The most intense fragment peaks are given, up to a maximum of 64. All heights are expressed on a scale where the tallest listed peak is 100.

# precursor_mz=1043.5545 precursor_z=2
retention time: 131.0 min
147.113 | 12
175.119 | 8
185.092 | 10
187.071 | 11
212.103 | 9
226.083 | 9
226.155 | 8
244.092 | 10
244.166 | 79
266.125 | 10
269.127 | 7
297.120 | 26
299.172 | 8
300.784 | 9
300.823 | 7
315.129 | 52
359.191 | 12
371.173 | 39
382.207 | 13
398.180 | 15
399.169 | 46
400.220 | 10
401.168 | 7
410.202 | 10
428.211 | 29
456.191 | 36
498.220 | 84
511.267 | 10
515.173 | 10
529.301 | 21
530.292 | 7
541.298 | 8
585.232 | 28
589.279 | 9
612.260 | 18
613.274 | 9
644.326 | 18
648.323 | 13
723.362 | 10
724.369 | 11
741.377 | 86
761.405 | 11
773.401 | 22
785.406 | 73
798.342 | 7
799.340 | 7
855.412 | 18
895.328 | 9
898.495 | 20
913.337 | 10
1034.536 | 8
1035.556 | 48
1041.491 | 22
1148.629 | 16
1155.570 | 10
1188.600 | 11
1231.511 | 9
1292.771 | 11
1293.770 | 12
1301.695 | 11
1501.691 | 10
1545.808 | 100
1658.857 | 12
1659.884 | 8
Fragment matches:
m/z 175.119: y1
m/z 226.083: b2-18
m/z 244.092: b2
m/z 297.120: b3-18
m/z 299.172: int(NAL)
m/z 315.129: b3
m/z 398.180: int(PNW)
m/z 400.220: a4
m/z 410.202: b4-18
m/z 428.211: b4
m/z 511.267: int(LPNW)
m/z 541.298: b5
m/z 589.279: y5
m/z 648.323: int(PNWLH)
m/z 761.405: int(PNWLHL)
m/z 773.401: y13^2
m/z 785.406: y7
m/z 898.495: y8
m/z 1034.536: parent-18^2
m/z 1035.556: y9
m/z 1148.629: y10
m/z 1188.600: b10
m/z 1301.695: b11
m/z 1545.808: y13
Top hit: ENALLPNWLHLPVGYHGR, firm
PTMs: none
Elemental formula: C97H144N28O24
Calculated monoisotopic mass: 2085.0908 Da
Mass error: +1.7 ppm
Share of listed intensity explained: 41%
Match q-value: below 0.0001
Protein: Fumarylacetoacetase (Fah, P25093)
Organism: Rattus norvegicus
Observed mass: 2085.094 Da
Order not fixed by the main ion series: E1-N2, P6-W8, P12-V13, G14-G17

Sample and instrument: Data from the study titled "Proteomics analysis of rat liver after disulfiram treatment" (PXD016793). Derived from Rattus norvegicus. Conditions of this sample: strain: Sprague-Dawley; material: liver; treatment: disulfiram; dose: 100 mg/kg body weight; medium: standard diet; time: 12 weeks. Enzyme used for proteolysis: trypsin. Fragmentation by HCD; spectra measured on Q Exactive.